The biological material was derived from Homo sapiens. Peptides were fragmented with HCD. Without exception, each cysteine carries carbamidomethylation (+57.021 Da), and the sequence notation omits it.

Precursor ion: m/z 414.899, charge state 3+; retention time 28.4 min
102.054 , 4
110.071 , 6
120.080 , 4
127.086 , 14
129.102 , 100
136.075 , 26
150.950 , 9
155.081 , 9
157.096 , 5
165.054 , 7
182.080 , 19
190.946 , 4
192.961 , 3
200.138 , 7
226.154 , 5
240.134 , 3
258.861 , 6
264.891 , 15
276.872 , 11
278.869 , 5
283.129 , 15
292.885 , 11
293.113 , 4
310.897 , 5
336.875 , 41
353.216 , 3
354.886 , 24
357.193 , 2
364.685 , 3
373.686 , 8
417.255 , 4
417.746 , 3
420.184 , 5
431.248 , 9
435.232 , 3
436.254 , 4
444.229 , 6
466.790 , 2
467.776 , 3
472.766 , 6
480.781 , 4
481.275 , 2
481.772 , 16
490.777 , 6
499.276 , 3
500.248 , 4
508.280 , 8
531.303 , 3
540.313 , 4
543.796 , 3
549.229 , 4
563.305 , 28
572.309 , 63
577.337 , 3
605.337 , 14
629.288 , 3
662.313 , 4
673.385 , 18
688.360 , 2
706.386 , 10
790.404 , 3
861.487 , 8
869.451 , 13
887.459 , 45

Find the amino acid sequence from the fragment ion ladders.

Precursor at m/z 414.899 and 3+, hence neutral mass 1241.675 Da.

Stepping through the y ions from the C-terminus, beginning from water plus a proton (19.018):
y1 182.080: +163.062 = Y
y2 283.129: +101.049 = T
y3 420.184: +137.055 = H
y4 549.229: +129.045 = E
y5 662.313: +113.084 = L/I
y6 790.404: +128.091 = K
y7 887.459: +97.055 = P
Difference between MH+ and the last y ion: 355.22 = an unresolved gap

That gives <gap 355.22>PKLEHTY; these steps do not settle the rest. L is written for L/I.

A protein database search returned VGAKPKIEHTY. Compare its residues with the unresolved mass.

355.22 Da is VGAK, whose residues add up to 355.222.
Whole peptide: calculated 1241.677 Da, measured 1241.675.

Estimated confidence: 99%
Ions assigned:
imm E: 102.054
imm H: 110.071
a2+: 129.102
imm Y: 136.075
b2+: 157.096
y1+: 182.080
a3+: 200.138
internal KP: 226.154
y2+: 283.129
y3+: 420.184
y7-H2O++: 435.232
b5-NH3+: 436.254
y7++: 444.229
b9++: 480.781
y8-H2O++: 499.276
y8++: 508.280
b10++: 531.303
y9++: 543.796
y4+: 549.229
y10-H2O++: 563.305
y10++: 572.309
internal PKIEH: 605.337
y5+: 662.313
internal PKIEHT: 706.386
y6+: 790.404
y7-H2O+: 869.451
y7+: 887.459